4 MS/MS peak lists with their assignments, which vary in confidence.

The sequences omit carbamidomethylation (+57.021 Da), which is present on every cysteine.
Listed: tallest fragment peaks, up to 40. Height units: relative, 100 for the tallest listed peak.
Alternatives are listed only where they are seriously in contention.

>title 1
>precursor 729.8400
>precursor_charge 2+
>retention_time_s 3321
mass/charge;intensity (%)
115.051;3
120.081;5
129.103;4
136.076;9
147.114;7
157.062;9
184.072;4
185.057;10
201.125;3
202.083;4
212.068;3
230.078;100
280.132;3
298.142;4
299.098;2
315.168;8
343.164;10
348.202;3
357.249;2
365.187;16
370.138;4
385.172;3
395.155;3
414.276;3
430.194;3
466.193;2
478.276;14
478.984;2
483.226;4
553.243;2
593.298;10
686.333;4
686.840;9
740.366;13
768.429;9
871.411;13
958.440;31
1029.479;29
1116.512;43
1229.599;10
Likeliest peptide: NN[Deamidated]LSASMFDLSMK - possible or N[Deamidated]NLSASMFDLSMK - possible
Annotation (best match): 230.078 b2, 1116.512 y10, 958.440 y8, 1029.479 y9, 365.187 y3, 478.276 y4, 740.366 y6, 871.411 y7, 593.298 y5, 1229.599 y11, 343.164 b3, 315.168 a3, 147.114 y1, 120.081 imm. F, 129.103 y1-18, 202.083 a2, 483.226 b5-18, 212.068 b2-18, 430.194 b4, 201.125 int(LS)

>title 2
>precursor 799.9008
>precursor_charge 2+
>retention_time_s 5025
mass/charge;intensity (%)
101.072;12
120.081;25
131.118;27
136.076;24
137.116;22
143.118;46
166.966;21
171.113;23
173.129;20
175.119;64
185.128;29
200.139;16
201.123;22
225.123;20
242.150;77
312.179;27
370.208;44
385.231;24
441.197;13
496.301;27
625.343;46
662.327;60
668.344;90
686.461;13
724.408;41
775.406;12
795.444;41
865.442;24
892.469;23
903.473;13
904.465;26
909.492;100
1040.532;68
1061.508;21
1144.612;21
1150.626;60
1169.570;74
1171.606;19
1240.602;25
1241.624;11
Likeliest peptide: GLSTAEMNAVEAIHR - confident
Annotation: 909.492 y8, 1169.570 y10, 1040.532 y9, 175.119 y1, 662.327 y12-18^2+, 625.343 y5, 143.118 a2, 795.444 y7, 724.408 y6, 185.128 int(AI), 496.301 y4, 312.179 y2, 1240.602 y11, 171.113 b2, 892.469 y8-17, 201.123 int(LS), 173.129 int(LS-28)

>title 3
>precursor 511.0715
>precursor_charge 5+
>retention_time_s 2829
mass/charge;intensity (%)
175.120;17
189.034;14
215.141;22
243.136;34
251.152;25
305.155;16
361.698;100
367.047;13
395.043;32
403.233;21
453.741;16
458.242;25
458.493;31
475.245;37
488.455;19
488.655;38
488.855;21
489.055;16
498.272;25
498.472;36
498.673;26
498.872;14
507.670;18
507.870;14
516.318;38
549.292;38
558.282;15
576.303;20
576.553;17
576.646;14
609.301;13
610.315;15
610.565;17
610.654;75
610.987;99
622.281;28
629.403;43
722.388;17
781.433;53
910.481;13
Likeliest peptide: LHDKLDPSPLRDTVASALM[Oxidation]YHR - probable
Annotation: 361.698 b6^2+, 610.987 y16^3+ isotope, 610.654 y16^3+, 549.292 y14^3+, 488.655 y21^5+ isotope, 475.245 y3, 498.472 precursor-64^5+ isotope, 622.281 y4, 498.673 precursor-64^5+ 2nd isotope, 251.152 b2, 498.272 precursor-64^5+, 488.855 y21^5+ 2nd isotope, 488.455 y21^5+, 507.670 precursor-17^5+, 722.388 b6, 175.120 y1, 489.055 y21^5+ 3rd isotope, 453.741 b8^2+, 558.282 y4-64, 507.870 precursor-17^5+ isotope, 498.872 precursor-64^5+ 3rd isotope

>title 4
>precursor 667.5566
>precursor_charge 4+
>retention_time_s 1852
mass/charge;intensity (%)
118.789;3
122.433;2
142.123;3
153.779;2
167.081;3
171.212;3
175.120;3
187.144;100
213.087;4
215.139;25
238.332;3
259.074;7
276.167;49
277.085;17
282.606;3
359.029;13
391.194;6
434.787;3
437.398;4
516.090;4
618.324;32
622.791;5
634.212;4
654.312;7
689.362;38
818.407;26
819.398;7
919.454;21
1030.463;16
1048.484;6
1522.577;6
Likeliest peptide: TITSQDKPSGNDVEM[Oxidation]ETEANLDTR - probable
Annotation: 187.144 a2, 276.167 y2, 689.362 y6, 618.324 y5, 818.407 y7, 215.139 b2, 919.454 y8, 277.085 int(EM[Oxidation]), 1030.463 y9-18, 259.074 int(EM[Oxidation]-18), 1048.484 y9, 391.194 y3, 622.791 b12^2+, 175.120 y1

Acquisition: The sample under study is from Homo sapiens. Cleaved with trypsin. Dissociation method: HCD.